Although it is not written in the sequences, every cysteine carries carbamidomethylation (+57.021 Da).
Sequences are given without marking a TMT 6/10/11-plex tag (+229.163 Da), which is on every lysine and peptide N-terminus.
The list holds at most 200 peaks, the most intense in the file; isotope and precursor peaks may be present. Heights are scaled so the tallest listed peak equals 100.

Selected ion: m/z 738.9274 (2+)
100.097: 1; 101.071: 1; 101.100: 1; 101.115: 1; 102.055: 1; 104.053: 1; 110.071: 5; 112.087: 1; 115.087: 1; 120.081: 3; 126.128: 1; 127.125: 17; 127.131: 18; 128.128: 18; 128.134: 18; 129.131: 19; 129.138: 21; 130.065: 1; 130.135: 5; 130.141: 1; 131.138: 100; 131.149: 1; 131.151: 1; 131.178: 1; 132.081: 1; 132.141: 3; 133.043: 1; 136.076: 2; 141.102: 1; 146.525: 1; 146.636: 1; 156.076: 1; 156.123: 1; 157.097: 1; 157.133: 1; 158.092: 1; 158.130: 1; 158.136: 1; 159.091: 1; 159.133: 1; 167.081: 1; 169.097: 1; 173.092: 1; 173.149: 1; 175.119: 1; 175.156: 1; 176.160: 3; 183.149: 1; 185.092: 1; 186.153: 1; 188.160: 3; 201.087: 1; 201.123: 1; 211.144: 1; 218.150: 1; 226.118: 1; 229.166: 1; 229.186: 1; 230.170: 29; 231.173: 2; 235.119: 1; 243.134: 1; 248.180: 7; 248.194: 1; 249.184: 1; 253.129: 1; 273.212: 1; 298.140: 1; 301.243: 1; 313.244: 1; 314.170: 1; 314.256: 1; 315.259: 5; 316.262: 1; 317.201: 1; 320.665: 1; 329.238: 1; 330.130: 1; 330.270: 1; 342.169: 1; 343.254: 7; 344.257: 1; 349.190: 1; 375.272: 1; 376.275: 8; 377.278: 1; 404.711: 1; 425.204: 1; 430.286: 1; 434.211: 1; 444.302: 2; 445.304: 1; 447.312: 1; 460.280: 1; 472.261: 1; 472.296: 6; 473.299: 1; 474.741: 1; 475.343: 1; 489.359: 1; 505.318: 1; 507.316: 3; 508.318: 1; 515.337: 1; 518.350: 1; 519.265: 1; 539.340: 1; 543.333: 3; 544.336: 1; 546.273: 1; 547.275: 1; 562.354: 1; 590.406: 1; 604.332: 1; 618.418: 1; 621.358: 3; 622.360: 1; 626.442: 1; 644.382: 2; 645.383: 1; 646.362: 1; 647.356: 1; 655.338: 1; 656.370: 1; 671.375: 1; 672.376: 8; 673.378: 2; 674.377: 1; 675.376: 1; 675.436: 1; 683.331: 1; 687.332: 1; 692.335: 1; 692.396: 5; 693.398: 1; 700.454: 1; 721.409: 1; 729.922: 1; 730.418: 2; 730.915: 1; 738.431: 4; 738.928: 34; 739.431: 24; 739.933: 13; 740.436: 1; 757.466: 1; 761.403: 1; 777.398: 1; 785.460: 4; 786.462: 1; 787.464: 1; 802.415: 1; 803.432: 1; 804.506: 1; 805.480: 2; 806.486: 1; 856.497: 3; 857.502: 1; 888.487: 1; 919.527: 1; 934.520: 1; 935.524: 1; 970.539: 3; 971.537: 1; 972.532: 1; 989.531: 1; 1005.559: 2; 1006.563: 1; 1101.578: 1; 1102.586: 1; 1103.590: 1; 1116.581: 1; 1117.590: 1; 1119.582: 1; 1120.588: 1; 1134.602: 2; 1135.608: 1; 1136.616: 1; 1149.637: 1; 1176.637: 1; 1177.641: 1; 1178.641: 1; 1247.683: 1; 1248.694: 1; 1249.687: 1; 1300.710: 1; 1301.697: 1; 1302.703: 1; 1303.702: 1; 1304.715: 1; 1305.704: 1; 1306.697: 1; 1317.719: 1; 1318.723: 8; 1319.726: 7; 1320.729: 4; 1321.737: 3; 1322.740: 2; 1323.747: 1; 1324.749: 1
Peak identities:
376.275  y1
507.316  y2
621.358  y3
692.396  y4
805.480  y5
934.520  y6
1005.559  y7
1134.602  y8
343.254  b1
472.296  b2
543.333  b3
672.376  b4
785.460  b5
856.497  b6
970.539  b7
1101.578  b8
604.332  y3-17
1116.581  y8-18
315.259  a1
444.302  a2
515.337  a3
644.382  a4
757.466  a5
729.922  precursor-18(2+)
730.418  precursor-17(2+)
738.928  precursor(2+)
173.092  int(EA-28)
201.087  int(EA)
243.134  int(EI)
314.170  int(AEI)
330.130  int(EAE)
102.055  E immonium
104.053  M immonium
230.170  intact tag
126.128  reporter
127.125  reporter
127.131  reporter
128.128  reporter
128.134  reporter
129.131  reporter
129.138  reporter
130.135  reporter
130.141  reporter
131.138  reporter
131.149  reporter
131.151  reporter
231.173  intact tag iso1
316.262  a1 iso1
344.257  b1 iso1
377.278  y1 iso1
445.304  a2 iso1
473.299  b2 iso1
508.318  y2 iso1
544.336  b3 iso1
622.360  y3 iso1
645.383  a4 iso1
673.378  b4 iso1
674.377  b4 iso2
675.376  b4 iso3
693.398  y4 iso1
730.915  precursor-17(2+) iso1
739.431  precursor(2+) iso1
739.933  precursor(2+) iso2
740.436  precursor(2+) iso3
786.462  b5 iso1
787.464  b5 iso2
806.486  y5 iso1
857.502  b6 iso1
935.524  y6 iso1
971.537  b7 iso1
1006.563  y7 iso1
1102.586  b8 iso1
1103.590  b8 iso2
1117.590  y8-18 iso1
1135.608  y8 iso1
1136.616  y8 iso2
Rank 1: LEAEIANMK
Certainty: 0.99
Modified residues: only the fixed ones
Molecular formula: C59[13C]8H115N13[15N]2O19S
Monoisotopic mass: 1475.8423 Da
Precursor mass error: -1.4 ppm
Explained intensity: 80%
Bond coverage: 8 of 8
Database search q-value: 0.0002
Source protein: Desmin b (DES, A0A669CID6)
Residues: 393-401
Organism: Oreochromis niloticus
Precursor neutral mass: 1475.840 Da

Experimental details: This sample is of Oreochromis niloticus niloticus origin. Conditions of this sample: fraction: 10. The sample was digested using trypsin. The mass spectrometer used was Q Exactive, with HCD as the fragmentation method.